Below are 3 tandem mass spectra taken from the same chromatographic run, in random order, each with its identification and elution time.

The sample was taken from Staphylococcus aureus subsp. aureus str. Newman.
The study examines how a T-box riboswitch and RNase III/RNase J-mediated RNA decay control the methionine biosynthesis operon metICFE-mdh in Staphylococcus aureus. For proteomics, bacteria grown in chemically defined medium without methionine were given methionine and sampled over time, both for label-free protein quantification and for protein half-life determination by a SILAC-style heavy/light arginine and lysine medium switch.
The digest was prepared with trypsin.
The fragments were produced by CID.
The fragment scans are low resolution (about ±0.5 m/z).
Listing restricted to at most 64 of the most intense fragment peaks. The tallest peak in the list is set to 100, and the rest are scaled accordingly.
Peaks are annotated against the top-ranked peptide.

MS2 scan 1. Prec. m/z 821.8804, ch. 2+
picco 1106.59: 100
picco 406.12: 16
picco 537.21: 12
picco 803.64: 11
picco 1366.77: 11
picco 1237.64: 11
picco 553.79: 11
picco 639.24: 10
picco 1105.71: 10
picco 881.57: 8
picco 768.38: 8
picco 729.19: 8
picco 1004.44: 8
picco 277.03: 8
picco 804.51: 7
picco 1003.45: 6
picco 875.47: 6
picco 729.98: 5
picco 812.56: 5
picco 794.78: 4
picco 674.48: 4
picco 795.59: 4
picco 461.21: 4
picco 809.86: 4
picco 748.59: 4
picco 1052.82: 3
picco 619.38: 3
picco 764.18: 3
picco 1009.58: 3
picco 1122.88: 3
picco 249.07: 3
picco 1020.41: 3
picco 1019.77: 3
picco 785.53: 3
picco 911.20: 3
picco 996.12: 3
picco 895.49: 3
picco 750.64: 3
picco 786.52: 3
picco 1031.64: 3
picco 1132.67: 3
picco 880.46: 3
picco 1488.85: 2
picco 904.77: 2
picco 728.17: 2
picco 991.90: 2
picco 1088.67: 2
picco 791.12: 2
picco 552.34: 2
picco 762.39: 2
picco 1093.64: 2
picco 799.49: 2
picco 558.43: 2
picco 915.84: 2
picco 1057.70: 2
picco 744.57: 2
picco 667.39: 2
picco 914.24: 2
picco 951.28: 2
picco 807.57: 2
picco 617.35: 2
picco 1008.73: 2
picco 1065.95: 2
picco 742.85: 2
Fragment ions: y4 (552.34), y5 (639.24), y6 (768.38), y7 (881.57), y8 (1009.58), y9 (1106.59), y9²⁺ (553.79), y10 (1237.64), y10²⁺ (619.38), y11 (1366.77), y12²⁺ (748.59), b2 (277.03), b3 (406.12), b4 (537.21), b6 (762.39), b7 (875.47), b8 (1004.44), b12 (1488.85), y9-H2O (1088.67), a2 (249.07)
Top hit: FEEMPQLESSFYK(+8.01)
Estimated probability: 99%
Other candidates: -
RT (min): 99.7

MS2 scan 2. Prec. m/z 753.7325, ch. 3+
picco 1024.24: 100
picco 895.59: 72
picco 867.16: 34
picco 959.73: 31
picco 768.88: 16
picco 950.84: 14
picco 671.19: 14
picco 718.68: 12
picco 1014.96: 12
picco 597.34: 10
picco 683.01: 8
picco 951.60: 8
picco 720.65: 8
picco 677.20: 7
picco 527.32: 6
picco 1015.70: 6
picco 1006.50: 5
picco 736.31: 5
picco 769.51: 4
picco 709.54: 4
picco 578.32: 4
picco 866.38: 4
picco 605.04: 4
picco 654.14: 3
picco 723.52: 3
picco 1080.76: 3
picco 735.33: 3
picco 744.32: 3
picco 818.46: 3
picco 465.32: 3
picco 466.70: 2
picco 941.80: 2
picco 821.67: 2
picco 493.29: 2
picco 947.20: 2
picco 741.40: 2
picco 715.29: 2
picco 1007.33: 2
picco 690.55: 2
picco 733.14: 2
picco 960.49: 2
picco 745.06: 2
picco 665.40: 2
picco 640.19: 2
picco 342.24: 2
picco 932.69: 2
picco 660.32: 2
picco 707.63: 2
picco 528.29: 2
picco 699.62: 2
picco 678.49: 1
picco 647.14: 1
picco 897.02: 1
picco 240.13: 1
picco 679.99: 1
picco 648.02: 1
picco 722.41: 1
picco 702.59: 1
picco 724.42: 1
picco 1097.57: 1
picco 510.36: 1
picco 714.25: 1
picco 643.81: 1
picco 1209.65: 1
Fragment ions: y10²⁺ (605.04), y12²⁺ (718.68), y13²⁺ (768.88), y15²⁺ (867.16), y16²⁺ (895.59), y16³⁺ (597.34), y17²⁺ (959.73), y18²⁺ (1024.24), y19²⁺ (1080.76), b5 (527.32), b7 (723.52), y18-H2O²⁺ (1014.96), y17-H2O²⁺ or y17-NH3²⁺ (950.84), b5 isotope (528.29), b7 isotope (724.42)
Top hit: VIEQGPVTQVFENPQHTVTK(+8.01)
Estimated probability: 99%
Other candidates: -
RT (min): 71.6

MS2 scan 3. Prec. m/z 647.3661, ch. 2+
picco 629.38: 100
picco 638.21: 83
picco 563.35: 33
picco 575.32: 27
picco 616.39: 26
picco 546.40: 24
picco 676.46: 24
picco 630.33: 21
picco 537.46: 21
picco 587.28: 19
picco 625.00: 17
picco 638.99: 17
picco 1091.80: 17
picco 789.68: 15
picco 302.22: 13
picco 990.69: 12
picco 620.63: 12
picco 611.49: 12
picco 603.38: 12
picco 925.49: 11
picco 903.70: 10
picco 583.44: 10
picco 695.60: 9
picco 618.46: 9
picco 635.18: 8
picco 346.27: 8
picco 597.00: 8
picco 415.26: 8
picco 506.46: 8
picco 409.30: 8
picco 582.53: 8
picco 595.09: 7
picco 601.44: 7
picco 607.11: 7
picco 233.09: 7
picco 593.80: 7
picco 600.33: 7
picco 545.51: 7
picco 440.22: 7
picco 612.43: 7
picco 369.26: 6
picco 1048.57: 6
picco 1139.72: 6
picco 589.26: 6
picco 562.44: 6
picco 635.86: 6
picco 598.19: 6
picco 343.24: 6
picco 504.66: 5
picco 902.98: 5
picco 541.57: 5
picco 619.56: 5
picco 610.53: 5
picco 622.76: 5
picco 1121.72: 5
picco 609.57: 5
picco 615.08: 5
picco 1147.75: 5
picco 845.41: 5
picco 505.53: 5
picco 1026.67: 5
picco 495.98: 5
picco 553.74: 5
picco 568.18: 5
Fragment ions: y3 (369.26), y4 (506.46), y5 (563.35), y6 (676.46), y7 (789.68), y8 (903.70), y9 (990.69), y9²⁺ (495.98), y10 (1091.80), y11²⁺ (597.00), b6 (618.46), b9 (925.49), b10 (1026.67), b11 (1139.72), y5-H2O (545.51), y10-H2O²⁺ (537.46), b6-H2O (600.33), b6-NH3 (601.44), b11-H2O (1121.72), y5-NH3 or y10²⁺ (546.40), prec-H2O²⁺ (638.21)
Top hit: TTTSNLIGHTLK(+8.01)
Estimated probability: 99%
Other candidates: -
RT (min): 39.9